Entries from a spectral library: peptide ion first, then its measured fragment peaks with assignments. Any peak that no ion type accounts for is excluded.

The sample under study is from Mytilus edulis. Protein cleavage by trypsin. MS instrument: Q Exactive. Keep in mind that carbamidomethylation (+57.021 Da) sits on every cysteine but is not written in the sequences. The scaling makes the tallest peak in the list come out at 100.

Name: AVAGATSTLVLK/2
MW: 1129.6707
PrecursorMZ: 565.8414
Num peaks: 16
84.081 56 imm(K-NH3)
86.096 87 imm(L/I)
129.102 55 y1-H2O
130.086 20 y1-NH3
143.117 100 a2
147.112 36 y1
171.112 55 b2
200.102 9 internal-AGA
228.133 8 internal-VAG
242.149 10 b3
260.196 10 y2
660.427 11 y6
761.478 21 y7
832.505 7 y8
889.534 21 y9
960.571 35 y10
Certainty: 0.99